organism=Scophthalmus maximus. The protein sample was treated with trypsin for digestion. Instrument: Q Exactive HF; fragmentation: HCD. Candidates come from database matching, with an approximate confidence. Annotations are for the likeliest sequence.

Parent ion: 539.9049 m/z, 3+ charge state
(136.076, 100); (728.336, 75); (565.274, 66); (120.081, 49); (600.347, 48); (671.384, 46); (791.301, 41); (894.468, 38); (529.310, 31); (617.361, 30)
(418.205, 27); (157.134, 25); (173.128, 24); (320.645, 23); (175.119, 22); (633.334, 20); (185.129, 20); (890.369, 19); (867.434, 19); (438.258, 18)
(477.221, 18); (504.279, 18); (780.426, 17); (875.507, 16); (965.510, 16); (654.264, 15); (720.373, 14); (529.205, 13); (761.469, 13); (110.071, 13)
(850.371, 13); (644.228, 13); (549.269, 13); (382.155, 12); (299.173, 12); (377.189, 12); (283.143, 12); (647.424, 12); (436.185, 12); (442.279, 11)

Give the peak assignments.
175.119 (y(1)+ +R), 418.205 (y(3)+ +QD), 565.274 (y(4)+ +F), 283.143 (y(4)++), 728.336 (y(5)+ +Y), 529.205 (b(4)+), 644.228 (b(5)+ +N[+0.9840]), 791.301 (b(6)+ +F), 890.369 (b(7)+ +V), 382.155 (b(3)-H2O+), 110.071 (imm(H)), 120.081 (imm(F)), 136.076 (imm(Y))

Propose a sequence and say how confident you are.
FDHEN[+0.9840]FVYFQDR
Estimated probability: 98%
Other contenders: -

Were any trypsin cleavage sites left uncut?
There are none.

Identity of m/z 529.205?
m/z 529.205 is assigned as b(4)+, that is, the first 4 residues (FDHE), charge 1+.

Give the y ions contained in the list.
y1, y3, y4 and y5.

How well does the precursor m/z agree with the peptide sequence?
The calculated m/z comes out at 539.9038, for an error of +2.0 ppm.